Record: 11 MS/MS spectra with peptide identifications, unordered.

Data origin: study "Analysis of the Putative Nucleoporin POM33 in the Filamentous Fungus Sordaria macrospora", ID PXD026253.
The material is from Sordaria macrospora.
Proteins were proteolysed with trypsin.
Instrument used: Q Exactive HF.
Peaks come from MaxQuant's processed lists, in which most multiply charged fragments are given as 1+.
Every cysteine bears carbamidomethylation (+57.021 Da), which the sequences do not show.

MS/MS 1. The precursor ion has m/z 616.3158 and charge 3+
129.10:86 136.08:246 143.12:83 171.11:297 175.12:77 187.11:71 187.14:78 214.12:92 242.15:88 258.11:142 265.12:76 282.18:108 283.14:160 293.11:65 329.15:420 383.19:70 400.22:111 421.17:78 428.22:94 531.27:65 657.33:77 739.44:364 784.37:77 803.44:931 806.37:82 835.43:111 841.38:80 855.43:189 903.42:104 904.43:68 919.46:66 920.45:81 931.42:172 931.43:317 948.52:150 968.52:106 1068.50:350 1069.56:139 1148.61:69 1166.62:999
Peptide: LGAEYFPTINNEHLTK
Confidence in the match: fairly high, 90%
Marked peaks: 129.10 (y1-H2O), 136.08 (Y immonium), 143.12 (a2), 171.11 (b2), 242.15 (b3), 258.11 (int GAE), 421.17 (int GAEY), 428.22 (y7++), 657.33 (y11++), 855.43 (y7), 968.52 (y8), 1069.56 (y9), 1148.61 (y10-H2O), 1166.62 (y10)

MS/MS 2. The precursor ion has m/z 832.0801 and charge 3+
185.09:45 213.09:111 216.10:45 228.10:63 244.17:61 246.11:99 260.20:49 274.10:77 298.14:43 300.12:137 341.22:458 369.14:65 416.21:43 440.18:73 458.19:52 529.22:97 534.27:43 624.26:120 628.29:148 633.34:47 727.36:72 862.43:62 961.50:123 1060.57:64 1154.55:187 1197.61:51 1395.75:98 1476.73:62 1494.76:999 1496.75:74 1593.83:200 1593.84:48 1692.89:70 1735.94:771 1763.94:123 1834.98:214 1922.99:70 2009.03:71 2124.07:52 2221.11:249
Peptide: [+42.0106]-SGSPDSSAAVVPEAHVVETYQPPK
Confidence in the match: fairly high, 90%
Marked peaks: 185.09 (int SP), 213.09 (int PD), 244.17 (y2), 246.11 (a3), 274.10 (b3), 298.14 (int PEA), 300.12 (int SPD), 341.22 (y3), 458.19 (int PDSSA), 529.22 (int PDSSAA), 534.27 (int PEAHV), 633.34 (int PEAHVV), 862.43 (y7), 961.50 (y8), 1060.57 (y9), 1197.61 (y10), 1476.73 (y13-H2O), 1494.76 (y13), 1593.83 (y14), 1692.89 (y15), 1763.94 (y16), 1834.98 (y17), 2009.03 (y19), 2124.07 (y20), 2221.11 (y21)

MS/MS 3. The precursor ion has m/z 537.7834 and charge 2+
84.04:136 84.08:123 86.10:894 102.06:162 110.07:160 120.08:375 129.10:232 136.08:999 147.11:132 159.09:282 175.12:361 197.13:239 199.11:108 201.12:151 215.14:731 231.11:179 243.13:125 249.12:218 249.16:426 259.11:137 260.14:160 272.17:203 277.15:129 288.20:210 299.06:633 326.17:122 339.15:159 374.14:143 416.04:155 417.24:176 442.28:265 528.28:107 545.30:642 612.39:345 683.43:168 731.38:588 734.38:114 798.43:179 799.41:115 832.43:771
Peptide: EITWQELR
Confidence in the match: high, 99%
Marked peaks: 84.04 (E-H2O immonium), 86.10 (L/I immonium), 102.06 (a1), 159.09 (W immonium), 175.12 (y1), 215.14 (a2), 243.13 (b2), 288.20 (y2), 326.17 (b3-H2O), 417.24 (y3), 528.28 (y4-NH3), 545.30 (y4), 731.38 (y5), 832.43 (y6)

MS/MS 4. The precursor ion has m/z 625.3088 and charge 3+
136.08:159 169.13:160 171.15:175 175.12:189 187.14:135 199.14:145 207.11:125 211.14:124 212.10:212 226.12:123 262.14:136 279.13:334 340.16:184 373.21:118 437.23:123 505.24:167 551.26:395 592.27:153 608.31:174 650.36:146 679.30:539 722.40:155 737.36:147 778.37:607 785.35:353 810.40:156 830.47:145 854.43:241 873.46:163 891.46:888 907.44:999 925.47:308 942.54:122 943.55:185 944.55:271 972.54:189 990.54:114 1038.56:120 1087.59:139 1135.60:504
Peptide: TLYM[+15.9949]SGGIQPCNITFR
Confidence in the match: fairly high, 90%
Marked peaks: 136.08 (Y immonium), 175.12 (y1), 187.14 (a2), 650.36 (y5), 810.40 (y6), 907.44 (y7)

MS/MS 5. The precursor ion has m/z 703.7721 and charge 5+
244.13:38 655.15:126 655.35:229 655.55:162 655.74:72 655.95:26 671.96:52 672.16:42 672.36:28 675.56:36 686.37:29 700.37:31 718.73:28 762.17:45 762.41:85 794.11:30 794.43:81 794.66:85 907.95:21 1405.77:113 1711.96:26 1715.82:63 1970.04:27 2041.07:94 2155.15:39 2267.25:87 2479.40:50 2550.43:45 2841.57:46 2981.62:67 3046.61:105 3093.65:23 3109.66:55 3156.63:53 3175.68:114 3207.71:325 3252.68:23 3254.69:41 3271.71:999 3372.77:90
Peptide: AATPEGM[+15.9949]GPHAVILLAVSERPFHQAVEYVRPR
Confidence in the match: fairly high, 90%
Marked peaks: 244.13 (b3), 655.15 (y29^5), 655.35 (y29^5 13C), 655.55 (y29^5 13C2), 655.74 (y29^5 13C3), 700.37 (precursor-NH3^5), 718.73 (y18+++), 794.11 (y20+++), 1970.04 (y16), 2041.07 (y17), 2267.25 (y19), 2479.40 (y21), 2550.43 (y22), 2841.57 (y25), 2981.62 (y27-CH4SO), 3156.63 (y28-H2O), 3207.71 (y29-CH4SO), 3254.69 (y29-NH3), 3271.71 (y29), 3372.77 (y30)

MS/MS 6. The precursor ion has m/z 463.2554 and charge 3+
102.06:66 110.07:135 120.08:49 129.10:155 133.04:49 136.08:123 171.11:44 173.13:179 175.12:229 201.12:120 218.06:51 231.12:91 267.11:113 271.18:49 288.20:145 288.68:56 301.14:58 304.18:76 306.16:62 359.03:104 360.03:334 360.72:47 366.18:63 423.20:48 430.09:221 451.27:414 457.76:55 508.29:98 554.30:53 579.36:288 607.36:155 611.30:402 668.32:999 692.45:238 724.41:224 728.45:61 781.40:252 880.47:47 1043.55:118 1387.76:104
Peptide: LKHEVLGCYLR
Confidence in the match: high, 99%
Marked peaks: 102.06 (E immonium), 110.07 (H immonium), 133.04 (C(cam) immonium), 136.08 (Y immonium), 171.11 (int LG), 175.12 (y1), 218.06 (int GC), 267.11 (int HE), 271.18 (y2-NH3), 288.20 (y2), 304.18 (b5++), 306.16 (y4++), 360.72 (b6++), 366.18 (int HEV), 451.27 (y3), 508.29 (b4), 579.36 (a5), 607.36 (b5), 611.30 (y4), 668.32 (y5), 781.40 (y6), 880.47 (y7), 1387.76 (precursor)

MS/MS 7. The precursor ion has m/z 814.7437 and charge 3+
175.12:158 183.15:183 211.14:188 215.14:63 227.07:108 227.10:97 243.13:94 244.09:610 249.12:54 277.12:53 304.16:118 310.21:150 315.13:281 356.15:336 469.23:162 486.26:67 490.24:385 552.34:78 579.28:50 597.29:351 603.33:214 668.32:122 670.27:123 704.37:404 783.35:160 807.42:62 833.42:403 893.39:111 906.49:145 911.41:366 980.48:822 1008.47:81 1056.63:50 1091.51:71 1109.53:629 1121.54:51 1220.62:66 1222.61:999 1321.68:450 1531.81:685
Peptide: DQAPEELQPLVLEFETLWER
Confidence in the match: high, 99%
Marked peaks: 175.12 (y1), 183.15 (int PL-CO), 211.14 (int PL), 215.14 (int TL), 227.07 (b2-NH3), 227.10 (int PE), 243.13 (int EL), 244.09 (b2), 249.12 (int EF-CO), 277.12 (int EF), 304.16 (y2), 310.21 (int PLV), 315.13 (b3), 356.15 (int PEE), 469.23 (int PEEL), 490.24 (y3), 552.34 (int PLVLE), 597.29 (int PEELQ), 603.33 (y4), 670.27 (b6), 704.37 (y5), 783.35 (b7), 833.42 (y6), 911.41 (b8), 980.48 (y7), 1008.47 (b9), 1091.51 (y8-H2O), 1109.53 (y8), 1121.54 (b10), 1220.62 (b11), 1222.61 (y9), 1321.68 (y10), 1531.81 (y12)

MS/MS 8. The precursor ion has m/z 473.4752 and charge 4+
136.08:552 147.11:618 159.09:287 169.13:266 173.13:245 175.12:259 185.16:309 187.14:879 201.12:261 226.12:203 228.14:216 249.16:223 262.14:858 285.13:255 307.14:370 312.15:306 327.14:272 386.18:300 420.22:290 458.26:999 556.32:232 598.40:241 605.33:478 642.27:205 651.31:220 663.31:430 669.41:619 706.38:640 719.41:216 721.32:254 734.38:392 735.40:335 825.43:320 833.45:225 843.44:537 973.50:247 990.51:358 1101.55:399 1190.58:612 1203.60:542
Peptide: NDRWEAEFHTFPVDK
Confidence in the match: high, 99%
Marked peaks: 147.11 (y1), 159.09 (W immonium), 262.14 (y2), 285.13 (int FH), 312.15 (int PVD), 386.18 (b3), 458.26 (y4), 605.33 (y5), 651.31 (y11-H2O++), 706.38 (y6), 825.43 (y7-H2O), 843.44 (y7), 990.51 (y8), 1101.55 (y9-H2O), 1190.58 (y10)

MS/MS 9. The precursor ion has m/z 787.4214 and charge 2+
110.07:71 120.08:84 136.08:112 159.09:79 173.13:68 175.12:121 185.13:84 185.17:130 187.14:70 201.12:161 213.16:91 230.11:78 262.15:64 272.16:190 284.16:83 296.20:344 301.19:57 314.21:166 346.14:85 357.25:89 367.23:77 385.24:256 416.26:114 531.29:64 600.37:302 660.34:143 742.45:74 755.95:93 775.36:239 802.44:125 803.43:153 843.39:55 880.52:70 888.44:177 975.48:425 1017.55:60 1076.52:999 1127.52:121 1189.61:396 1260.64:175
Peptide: LSLAITSLDEDLQR
Confidence in the match: high, 99%
Marked peaks: 173.13 (a2), 175.12 (y1), 185.13 (int LA), 201.12 (b2), 272.16 (int SLA), 296.20 (b3-H2O), 314.21 (b3), 357.25 (a4), 367.23 (b4-H2O), 385.24 (b4), 416.26 (y3), 531.29 (y4), 660.34 (y5), 775.36 (y6), 888.44 (y7), 975.48 (y8), 1076.52 (y9), 1189.61 (y10), 1260.64 (y11)

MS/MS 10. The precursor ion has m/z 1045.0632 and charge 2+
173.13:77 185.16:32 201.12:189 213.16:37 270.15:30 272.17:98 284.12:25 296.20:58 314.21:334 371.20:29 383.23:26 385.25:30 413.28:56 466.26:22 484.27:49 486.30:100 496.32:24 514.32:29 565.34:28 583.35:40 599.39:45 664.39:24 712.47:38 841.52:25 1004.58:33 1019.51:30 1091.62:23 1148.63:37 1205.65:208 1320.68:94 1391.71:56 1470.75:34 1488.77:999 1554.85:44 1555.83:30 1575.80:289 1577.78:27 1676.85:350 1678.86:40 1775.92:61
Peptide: SILVTSPADGGSYELITLPR
Confidence in the match: high, 99%
Marked peaks: 173.13 (a2), 185.16 (int LV-CO), 201.12 (b2), 213.16 (int LV), 272.17 (y2), 284.12 (int PAD), 296.20 (b3-H2O), 314.21 (b3), 413.28 (b4), 486.30 (y4), 496.32 (b5-H2O), 514.32 (b5), 583.35 (b6-H2O), 599.39 (y5), 712.47 (y6), 841.52 (y7), 1004.58 (y8), 1148.63 (y10), 1205.65 (y11), 1320.68 (y12), 1391.71 (y13), 1470.75 (y14-H2O), 1488.77 (y14), 1575.80 (y15), 1676.85 (y16), 1775.92 (y17)

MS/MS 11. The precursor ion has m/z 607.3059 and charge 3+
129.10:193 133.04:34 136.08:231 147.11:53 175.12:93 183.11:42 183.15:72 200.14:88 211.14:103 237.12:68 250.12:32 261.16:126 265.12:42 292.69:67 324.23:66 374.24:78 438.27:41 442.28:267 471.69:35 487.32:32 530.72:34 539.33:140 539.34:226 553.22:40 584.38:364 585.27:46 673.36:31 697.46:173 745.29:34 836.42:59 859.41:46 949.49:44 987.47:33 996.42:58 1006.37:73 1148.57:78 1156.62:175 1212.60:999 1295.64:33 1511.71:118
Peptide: ETKPM[+15.9949]CM[+15.9949]NVLPLINK
Confidence in the match: fairly high, 90%
Marked peaks: 129.10 (y1-H2O), 133.04 (C(cam) immonium), 147.11 (y1), 261.16 (y2), 292.69 (y5++), 324.23 (int LPL), 374.24 (y3), 487.32 (y4), 553.22 (b9-H2O++), 584.38 (y5), 585.27 (b5-H2O), 697.46 (y6), 1006.37 (b8-H2O)